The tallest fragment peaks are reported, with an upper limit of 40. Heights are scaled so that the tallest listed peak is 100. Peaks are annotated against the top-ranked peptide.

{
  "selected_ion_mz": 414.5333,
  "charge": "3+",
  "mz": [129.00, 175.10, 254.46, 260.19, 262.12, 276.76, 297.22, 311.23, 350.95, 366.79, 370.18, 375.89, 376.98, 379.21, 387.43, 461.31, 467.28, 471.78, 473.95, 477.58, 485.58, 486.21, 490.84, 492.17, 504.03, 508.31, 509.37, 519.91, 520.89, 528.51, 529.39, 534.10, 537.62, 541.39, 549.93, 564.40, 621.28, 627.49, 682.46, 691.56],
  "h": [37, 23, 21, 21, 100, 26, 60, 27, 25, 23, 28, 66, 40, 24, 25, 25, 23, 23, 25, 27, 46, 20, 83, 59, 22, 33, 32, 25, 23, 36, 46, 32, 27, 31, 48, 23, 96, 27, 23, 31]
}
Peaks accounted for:
y(1) +R 175.10
y(2) +S 262.12
y(4) +DD 492.17
y(9)++ 528.51
b(2)++ +[+57.0215]-KA 129.00
b(4) +HN 508.31
b(6)++ +IE 375.89
b(8)++ +DD 490.84
b(9)++ +S 534.10
b(6)-H2O++ 366.79
y(5)++ or b(5)++ 311.23
b(5) or y(5) 621.28
Peptide: [+57.0215]-KAHNIEDDSR
How sure: fair
Other candidates: KAH[+57.0215]NIEDDSR (speculative)
These differ only in where the modification sits.
Observed mass: 1240.578 Da

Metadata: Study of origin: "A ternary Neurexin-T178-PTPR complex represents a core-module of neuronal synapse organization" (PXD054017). Organisms in this study: Mus musculus and Rattus norvegicus. Sample details: material: brain membrane fraction; treatment: affinity purification with anti-NRX1A; method: Orbitrap Elite, CID top10. The peptides come from proteins digested with trypsin. The fragment scans are low resolution (about ±0.5 m/z).